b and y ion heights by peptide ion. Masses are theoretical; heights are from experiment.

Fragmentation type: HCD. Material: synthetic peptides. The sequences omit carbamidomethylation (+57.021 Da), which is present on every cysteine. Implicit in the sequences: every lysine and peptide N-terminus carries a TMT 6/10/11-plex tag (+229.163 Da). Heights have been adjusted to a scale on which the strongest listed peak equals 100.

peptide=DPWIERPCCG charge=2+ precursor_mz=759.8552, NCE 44
236.07 : 9 <y2>
345.20 : 100 <b1>
396.10 : 13 <y3>
442.25 : 12 <b2>
493.15 : 29 <y4>
628.33 : 28 <b3>
649.25 : 10 <y5>
741.41 : 8 <b4>
778.30 : 5 <y6>
870.46 : 3 <b5>
891.38 : 5 <y7>
1077.46 : 4 <y8>
1174.51 : 36 <y9>

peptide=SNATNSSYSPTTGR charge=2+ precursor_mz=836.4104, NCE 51
175.12 : 67 <y1>
232.14 : 27 <y2>
317.20 : 70 <b1>
333.19 : 14 <y3>
431.25 : 100 <b2>
434.24 : 6 <y4>
502.28 : 64 <b3>
531.29 : 19 <y5>
603.33 : 41 <b4>
618.32 : 7 <y6>
717.37 : 40 <b5>
781.38 : 3 <y7>
804.40 : 25 <b6>
891.44 : 15 <b7>
955.45 : 4 <y9>

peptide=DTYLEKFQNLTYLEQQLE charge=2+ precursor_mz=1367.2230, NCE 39
148.06 : 10 <y1>
261.14 : 5 <y2>
345.20 : 30 <b1>
446.24 : 18 <b2>
609.31 : 25 <b3>
722.39 : 16 <b4>
799.43 : 100 <b9 2+>
851.43 : 23 <b5>
855.98 : 53 <b10 2+>
906.50 : 62 <b11 2+>
988.03 : 22 <b12 2+>
1044.57 : 17 <b13 2+>
1109.10 : 14 <b14 2+>
1173.13 : 6 <b15 2+>
1208.69 : 16 <b6>
1355.76 : 8 <b7>
1483.82 : 4 <b8>
1597.86 : 7 <b9>

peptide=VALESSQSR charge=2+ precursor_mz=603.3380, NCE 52
175.12 : 100 <y1>
262.15 : 15 <y2>
329.24 : 59 <b1>
390.21 : 5 <y3>
400.28 : 76 <b2>
477.24 : 7 <y4>
513.36 : 44 <b3>
564.27 : 22 <y5>
642.40 : 29 <b4>
729.43 : 10 <b5>

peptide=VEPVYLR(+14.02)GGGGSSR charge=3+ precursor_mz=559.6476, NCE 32
175.12 : 48 <y1>
262.15 : 2 <y2>
329.24 : 32 <b1>
430.74 : 5 <y9 2+>
458.28 : 64 <b2>
463.23 : 7 <y5>
520.25 : 11 <y6>
550.84 : 15 <b7 2+>
555.33 : 17 <b3>
577.27 : 100 <y7>
610.33 : 69 <y12 2+>
654.40 : 49 <b4>
664.88 : 15 <b11 2+>
674.85 : 28 <y13 2+>
708.40 : 27 <b12 2+>
751.91 : 36 <b13 2+>
817.47 : 36 <b5>
930.55 : 14 <b6>

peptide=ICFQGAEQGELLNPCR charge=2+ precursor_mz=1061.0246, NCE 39
175.12 : 37 <y1>
335.15 : 5 <y2>
343.25 : 100 <b1>
432.20 : 77 <y3>
503.28 : 81 <b2>
546.25 : 30 <y4>
650.35 : 31 <b3>
659.33 : 15 <y5>
772.41 : 33 <y6>
778.41 : 38 <b4>
835.43 : 24 <b5>
901.46 : 4 <y7>
906.47 : 26 <b6>
958.48 : 16 <y8>
1035.51 : 24 <b7>
1086.54 : 20 <y9>
1163.57 : 10 <b8>
1215.58 : 9 <y10>
1220.59 : 5 <b9>
1286.62 : 6 <y11>
1343.64 : 25 <y12>
1349.64 : 16 <b10>
1462.72 : 6 <b11>
1471.70 : 6 <y13>
1575.80 : 2 <b12>
1618.76 : 4 <y14>
1689.85 : 1 <b13>
1778.79 : 4 <y15>